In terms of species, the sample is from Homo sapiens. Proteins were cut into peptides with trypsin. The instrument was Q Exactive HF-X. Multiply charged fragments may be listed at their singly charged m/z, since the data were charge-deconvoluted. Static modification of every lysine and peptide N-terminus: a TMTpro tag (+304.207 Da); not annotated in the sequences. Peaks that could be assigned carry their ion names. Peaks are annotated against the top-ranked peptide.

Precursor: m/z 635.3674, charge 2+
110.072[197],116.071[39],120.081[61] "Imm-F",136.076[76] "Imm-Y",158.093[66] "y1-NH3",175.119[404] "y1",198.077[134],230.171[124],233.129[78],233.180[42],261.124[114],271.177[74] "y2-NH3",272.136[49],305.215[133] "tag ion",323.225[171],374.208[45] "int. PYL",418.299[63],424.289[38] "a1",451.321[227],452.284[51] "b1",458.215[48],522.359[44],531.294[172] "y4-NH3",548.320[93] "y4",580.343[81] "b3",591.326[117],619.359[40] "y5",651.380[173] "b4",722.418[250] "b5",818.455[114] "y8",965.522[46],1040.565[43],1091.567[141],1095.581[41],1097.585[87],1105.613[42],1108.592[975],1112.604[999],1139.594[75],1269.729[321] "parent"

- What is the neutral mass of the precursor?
  The calculation (m/z − 1.00728) × 2 returns 1268.720 Da.

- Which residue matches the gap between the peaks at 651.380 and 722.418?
  The spacing of 71.038 matches alanine (A), whose residue mass is 71.037.

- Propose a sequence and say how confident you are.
  #1 FGAAAPYLR 99%

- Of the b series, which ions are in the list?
  b1, b3, b4 and b5.